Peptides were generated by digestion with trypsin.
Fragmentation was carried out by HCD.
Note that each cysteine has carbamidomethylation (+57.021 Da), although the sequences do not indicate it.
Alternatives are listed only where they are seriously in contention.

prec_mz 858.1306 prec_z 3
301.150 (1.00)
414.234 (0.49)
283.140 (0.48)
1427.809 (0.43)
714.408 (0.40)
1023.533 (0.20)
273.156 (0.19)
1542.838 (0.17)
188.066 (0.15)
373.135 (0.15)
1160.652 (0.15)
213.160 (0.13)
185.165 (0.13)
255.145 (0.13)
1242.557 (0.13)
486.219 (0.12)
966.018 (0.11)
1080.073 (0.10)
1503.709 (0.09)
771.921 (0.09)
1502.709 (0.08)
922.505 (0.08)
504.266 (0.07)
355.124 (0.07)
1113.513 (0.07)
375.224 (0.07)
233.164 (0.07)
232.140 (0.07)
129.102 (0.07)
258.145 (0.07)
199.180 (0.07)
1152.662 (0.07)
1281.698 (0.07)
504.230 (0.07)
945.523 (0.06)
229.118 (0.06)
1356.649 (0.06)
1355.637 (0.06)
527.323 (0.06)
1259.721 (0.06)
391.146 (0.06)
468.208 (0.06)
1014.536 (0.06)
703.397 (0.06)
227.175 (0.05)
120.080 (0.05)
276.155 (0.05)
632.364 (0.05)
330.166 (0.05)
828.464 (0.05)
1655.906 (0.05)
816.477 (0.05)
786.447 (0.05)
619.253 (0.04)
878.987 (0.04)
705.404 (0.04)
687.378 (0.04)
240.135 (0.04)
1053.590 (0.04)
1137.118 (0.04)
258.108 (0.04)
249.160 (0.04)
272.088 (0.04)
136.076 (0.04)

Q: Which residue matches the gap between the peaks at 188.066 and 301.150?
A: The gap amounts to 113.084; the matching residue is leucine or isoleucine (L/I) at residue mass 113.084.

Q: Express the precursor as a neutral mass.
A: Mass (neutral) 2571.370 Da, computed as (m/z − 1.00728) × 3.

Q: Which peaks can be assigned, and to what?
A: 129.10 is y(1)-H2O, 188.07 is b(2), 199.18 is int LL-CO, 227.18 is int LL, 229.12 is int ID, 258.15 is y(2)-H2O, 273.16 is a(3), 276.16 is y(2), 283.14 is b(3)-H2O, 301.15 is b(3), 330.17 is int TID, 375.22 is y(3), 391.15 is int DSST, 414.23 is b(4), 504.27 is y(4), 527.32 is b(5), 632.36 is y(5), 703.40 is y(6), 705.40 is y(13)-H2O^2, 714.41 is y(13)^2, 771.92 is y(14)^2, 816.48 is y(7), 828.46 is y(15)^2, 878.99 is y(16)^2, 922.51 is y(17)^2, 945.52 is y(8), 966.02 is y(18)^2, 1014.54 is y(19)-H2O^2, 1023.53 is y(19)^2, 1080.07 is y(20)^2, 1160.65 is y(10), 1259.72 is y(11), 1427.81 is y(13), 1542.84 is y(14), 1655.91 is y(15)

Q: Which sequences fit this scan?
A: (carb)-GSLLIDSSTIDPAVSKELAKEVEK (99%)